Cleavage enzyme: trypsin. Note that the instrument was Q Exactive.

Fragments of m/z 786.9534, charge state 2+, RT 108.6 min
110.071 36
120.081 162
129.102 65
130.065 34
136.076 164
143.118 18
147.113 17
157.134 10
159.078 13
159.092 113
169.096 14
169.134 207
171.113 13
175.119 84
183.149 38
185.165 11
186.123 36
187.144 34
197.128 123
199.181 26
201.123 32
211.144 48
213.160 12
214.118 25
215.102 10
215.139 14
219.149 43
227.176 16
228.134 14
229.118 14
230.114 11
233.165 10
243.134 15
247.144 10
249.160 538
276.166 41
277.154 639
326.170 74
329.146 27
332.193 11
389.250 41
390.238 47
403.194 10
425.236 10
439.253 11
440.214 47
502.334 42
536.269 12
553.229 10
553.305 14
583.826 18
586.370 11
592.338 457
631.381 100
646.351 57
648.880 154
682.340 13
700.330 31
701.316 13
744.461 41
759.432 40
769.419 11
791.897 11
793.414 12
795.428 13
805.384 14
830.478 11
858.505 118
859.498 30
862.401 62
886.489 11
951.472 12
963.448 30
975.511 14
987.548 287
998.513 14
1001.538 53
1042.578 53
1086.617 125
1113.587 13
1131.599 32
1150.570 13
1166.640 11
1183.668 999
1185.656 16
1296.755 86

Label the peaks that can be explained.
136.076	imm. Y
169.134	int. PV-28
175.119	y1
183.149	int. LP-28
187.144	int. LT-28
197.128	int. PV
199.181	int. LL-28
201.123	int. VE-28
211.144	int. LP
215.139	int. LT
227.176	int. LL
228.134	int. NI
229.118	int. VE
243.134	int. IE
249.160	a2
276.166	y2
277.154	b2
326.170	int. PVE
389.250	y3
390.238	b3
439.253	int. LPVE
440.214	int. PVEN
502.334	y4
583.826	y10-17^2
592.338	y10^2
631.381	y5
648.880	y11^2
682.340	int. PVENIE
744.461	y6
858.505	y7
987.548	y8
1086.617	y9
1166.640	b10-18
1183.668	y10
1296.755	y11

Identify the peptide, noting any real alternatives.
LYLPVENIELLTR 99%

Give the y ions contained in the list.
y1, y2, y3, y4, y5, y6, y7, y8, y9, y10 and y11.

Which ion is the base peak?
m/z 1183.668: y10, the last 10 residues (PVENIELLTR), charge 1+.

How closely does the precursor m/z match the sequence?
Since the calculated m/z is 786.9534, the error works out to 0.0 ppm.